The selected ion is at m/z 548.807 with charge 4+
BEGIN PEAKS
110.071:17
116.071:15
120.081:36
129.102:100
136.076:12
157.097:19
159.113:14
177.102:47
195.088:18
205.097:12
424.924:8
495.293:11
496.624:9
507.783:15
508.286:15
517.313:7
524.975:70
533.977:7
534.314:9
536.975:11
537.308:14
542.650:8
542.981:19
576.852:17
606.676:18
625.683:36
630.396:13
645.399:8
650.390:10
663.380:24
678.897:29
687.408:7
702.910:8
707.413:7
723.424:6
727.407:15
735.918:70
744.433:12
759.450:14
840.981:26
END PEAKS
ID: GFIGHYLDQKRLKQGLYR 99%
Chemical formula: C101H158N30O25 | Monoisotopic mass: 2191.2014 Da | Bond coverage: 9 of 17 | Source protein: ATP-citrate synthase (ACLY, P53396) | Protein positions: 1068-1085 | Taxon: Homo sapiens | Stretches of unproven order: G1-F2, Q9-K10, R11-Q14, G15-R18
Assignments:
BEGIN PEAKS
110.071:17 <imm(H)>
116.071:15 <unassigned>
120.081:36 <imm(F)>
129.102:100 <unassigned>
136.076:12 <imm(Y)>
157.097:19 <unassigned>
159.113:14 <unassigned>
177.102:47 <a2>
195.088:18 <unassigned>
205.097:12 <b2>
424.924:8 <unassigned>
495.293:11 <unassigned>
496.624:9 <unassigned>
507.783:15 <unassigned>
508.286:15 <y4>
517.313:7 <y8^2>
524.975:70 <unassigned>
533.977:7 <unassigned>
534.314:9 <unassigned>
536.975:11 <unassigned>
537.308:14 <unassigned>
542.650:8 <unassigned>
542.981:19 <unassigned>
576.852:17 <unassigned>
606.676:18 <y14^3>
625.683:36 <y15^3>
630.396:13 <unassigned>
645.399:8 <y10^2>
650.390:10 <unassigned>
663.380:24 <y16^3>
678.897:29 <unassigned>
687.408:7 <unassigned>
702.910:8 <y11^2>
707.413:7 <unassigned>
723.424:6 <unassigned>
727.407:15 <unassigned>
735.918:70 <unassigned>
744.433:12 <unassigned>
759.450:14 <y12^2>
840.981:26 <y13^2>
END PEAKS

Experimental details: Species listed for the study: Escherichia coli and Homo sapiens. Sample conditions: strain: A549; material: cells. Which protease was used? None; the peptides were measured undigested. Mass spectrometer Orbitrap Exploris 480, fragmentation HCD.